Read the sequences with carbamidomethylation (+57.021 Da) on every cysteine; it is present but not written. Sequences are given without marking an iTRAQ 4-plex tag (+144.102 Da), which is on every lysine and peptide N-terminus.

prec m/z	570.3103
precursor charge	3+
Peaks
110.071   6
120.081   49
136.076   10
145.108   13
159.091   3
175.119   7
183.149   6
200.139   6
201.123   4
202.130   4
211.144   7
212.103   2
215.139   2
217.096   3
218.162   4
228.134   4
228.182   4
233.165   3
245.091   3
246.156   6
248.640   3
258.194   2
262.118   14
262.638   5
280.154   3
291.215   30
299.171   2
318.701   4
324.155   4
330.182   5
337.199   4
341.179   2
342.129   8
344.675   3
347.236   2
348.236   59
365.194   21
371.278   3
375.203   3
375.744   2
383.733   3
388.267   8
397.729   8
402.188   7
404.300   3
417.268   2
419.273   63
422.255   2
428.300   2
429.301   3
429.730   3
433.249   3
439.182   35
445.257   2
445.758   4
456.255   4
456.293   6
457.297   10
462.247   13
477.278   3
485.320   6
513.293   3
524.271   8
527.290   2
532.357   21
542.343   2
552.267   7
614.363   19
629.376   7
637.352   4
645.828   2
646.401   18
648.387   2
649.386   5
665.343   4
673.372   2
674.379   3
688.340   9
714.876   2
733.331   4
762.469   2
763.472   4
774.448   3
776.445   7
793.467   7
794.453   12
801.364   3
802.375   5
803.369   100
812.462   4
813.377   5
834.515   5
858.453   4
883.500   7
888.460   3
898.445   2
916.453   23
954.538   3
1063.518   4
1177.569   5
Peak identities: 291.215 = y1, 348.236 = y2, 419.273 = y3, 532.357 = y4, 646.401 = y5, 793.467 = y6, 202.130 = b1, 365.194 = b2, 462.247 = b3, 688.340 = b5, 803.369 = b6, 916.453 = b7, 1063.518 = b8, 1177.569 = b9, 629.376 = y5-NH3, 776.445 = y6-NH3, 898.445 = b7-H2O, 337.199 = a2, 888.460 = a7, 200.139 = internal NL-CO, 228.134 = internal NL, 262.118 = internal FN, 299.171 = internal NLA, 324.155 = internal PPE, 342.129 = internal PED, 375.203 = internal IFN, 439.182 = internal PPED, 552.267 = internal PPEDI, 120.081 = imm(F), 136.076 = imm(Y), 145.108 = whole tag
Top hit: GYPPEDIFNLAGK - very strong, 99%
Modified residues: only the fixed ones | Elemental formula: C74[13C]6H121N17[15N]2O22 | Precursor error: +0.9 ppm | Intensity explained: 66% | Precursor neutral mass: 1707.909 Da | Order taken from the database: P4-E5

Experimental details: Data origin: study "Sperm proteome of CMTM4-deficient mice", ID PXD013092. Sample organism: Mus musculus. Conditions of this sample: material: sperm; itraq mix: Cmtm4 knockout and wild type. The sample was digested using trypsin. These spectra were measured on Q Exactive.